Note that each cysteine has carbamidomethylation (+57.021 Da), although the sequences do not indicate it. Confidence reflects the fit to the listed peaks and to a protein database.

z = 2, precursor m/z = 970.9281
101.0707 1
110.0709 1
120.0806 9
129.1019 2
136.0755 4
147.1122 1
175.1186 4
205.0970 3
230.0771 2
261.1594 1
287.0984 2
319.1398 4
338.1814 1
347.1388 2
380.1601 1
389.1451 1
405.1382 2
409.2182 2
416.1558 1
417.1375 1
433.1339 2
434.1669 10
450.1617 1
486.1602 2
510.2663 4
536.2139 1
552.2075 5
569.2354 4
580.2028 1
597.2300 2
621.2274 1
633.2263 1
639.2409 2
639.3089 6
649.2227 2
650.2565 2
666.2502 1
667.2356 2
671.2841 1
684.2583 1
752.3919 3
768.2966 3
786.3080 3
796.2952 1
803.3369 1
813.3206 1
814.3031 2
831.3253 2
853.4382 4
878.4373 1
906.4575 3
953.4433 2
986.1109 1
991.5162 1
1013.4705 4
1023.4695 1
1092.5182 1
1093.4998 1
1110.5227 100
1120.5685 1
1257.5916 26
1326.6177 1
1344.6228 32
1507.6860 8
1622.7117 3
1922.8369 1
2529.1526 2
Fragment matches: immonium F at 120.0806 | immonium Y at 136.0755 | y1 at 175.1186 | b2 at 205.0970 | internal ND at 230.0771 | internal GND at 287.0984 | b3 at 319.1398 | y2 at 338.1814 | y3 at 409.2182 | b4-H2O at 416.1558 | b4-NH3 at 417.1375 | b4 at 434.1669 | internal GNDY at 450.1617 | y4 at 510.2663 | a5 at 569.2354 | b5-NH3 at 580.2028 | b5 at 597.2300 | y5 at 639.3089 | b6-H2O at 666.2502 | b6-NH3 at 667.2356 | b6 at 684.2583 | y6 at 752.3919 | a7 at 803.3369 | b7-H2O at 813.3206 | b7-NH3 at 814.3031 | b7 at 831.3253 | y7 at 853.4382 | y8 at 1013.4705 | y9-H2O at 1092.5182 | y9-NH3 at 1093.4998 | y9 at 1110.5227 | y10 at 1257.5916 | y11-H2O at 1326.6177 | y11 at 1344.6228 | y12 at 1507.6860 | y13 at 1622.7117
Proposed sequence: FGNDYSFPCTIETAYR, probability 99%
PTMs: only the fixed ones | Elemental formula: C87H121N21O28S | Monoisotopic mass: 1939.8411 Da | Precursor mass error: +0.3 ppm | Matched intensity: 83% | Neutral mass: 1939.842 Da | Residues the ladder does not order: F1-G2

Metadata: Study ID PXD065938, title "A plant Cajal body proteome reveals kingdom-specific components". The origin of the sample is Nicotiana benthamiana. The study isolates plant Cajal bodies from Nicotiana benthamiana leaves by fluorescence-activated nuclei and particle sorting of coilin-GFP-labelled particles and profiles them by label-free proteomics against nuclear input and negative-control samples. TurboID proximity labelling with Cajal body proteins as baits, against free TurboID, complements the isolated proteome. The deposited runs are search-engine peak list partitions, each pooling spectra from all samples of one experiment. Conditions of this sample: material: leaf nuclear fractions and isolated Cajal bodies; extract: fluorescence-activated sorted nuclei and particles, crosslink reversed; method: label-free, Orbitrap Exploris 480, top20 HCD; pooled peak list. Proteins were proteolysed with trypsin. Fragment m/z values are singly charged equivalents where a charge could be assigned, and as recorded otherwise.